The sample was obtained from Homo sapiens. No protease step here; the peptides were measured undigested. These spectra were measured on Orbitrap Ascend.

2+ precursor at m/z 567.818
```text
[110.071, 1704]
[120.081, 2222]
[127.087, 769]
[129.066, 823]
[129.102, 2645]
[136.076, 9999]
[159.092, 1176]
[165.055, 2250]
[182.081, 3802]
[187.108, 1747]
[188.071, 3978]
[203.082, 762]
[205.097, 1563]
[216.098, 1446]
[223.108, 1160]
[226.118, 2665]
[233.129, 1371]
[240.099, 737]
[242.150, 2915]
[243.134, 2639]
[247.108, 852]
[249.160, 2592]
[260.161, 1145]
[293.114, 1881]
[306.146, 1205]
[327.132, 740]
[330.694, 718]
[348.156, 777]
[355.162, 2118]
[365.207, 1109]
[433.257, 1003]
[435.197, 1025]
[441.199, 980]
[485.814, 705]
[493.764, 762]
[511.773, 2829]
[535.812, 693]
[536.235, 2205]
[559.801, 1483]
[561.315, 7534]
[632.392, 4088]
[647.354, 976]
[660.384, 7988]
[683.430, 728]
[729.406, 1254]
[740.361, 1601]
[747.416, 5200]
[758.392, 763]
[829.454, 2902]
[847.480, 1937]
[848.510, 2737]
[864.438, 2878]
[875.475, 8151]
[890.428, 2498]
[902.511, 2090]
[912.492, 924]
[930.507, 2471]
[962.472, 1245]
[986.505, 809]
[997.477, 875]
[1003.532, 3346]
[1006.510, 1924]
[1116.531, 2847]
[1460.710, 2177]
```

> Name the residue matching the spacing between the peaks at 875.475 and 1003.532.
The match is glutamine (Q): gap 128.057, residue mass 128.059.

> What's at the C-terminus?
L/I, that is, leucine or isoleucine.

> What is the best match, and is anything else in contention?
RYLQVSQQL (prob. 0.99)

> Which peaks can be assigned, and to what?
- 260.161: y2
- 433.257: b3
- 561.315: b4
- 660.384: b5
- 330.694: b5^2
- 747.416: b6
- 875.475: b7
- 1003.532: b8
- 242.150: y2-H2O
- 243.134: y2-NH3
- 729.406: b6-H2O
- 365.207: b6-H2O^2
- 986.505: b8-NH3
- 632.392: a5
- 847.480: a7
- 136.076: imm(Y)

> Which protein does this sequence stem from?
B-cell differentiation antigen CD72 (CD72, P21854), residues 117 to 125.

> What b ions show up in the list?
b3, b4, b5, b6, b7 and b8.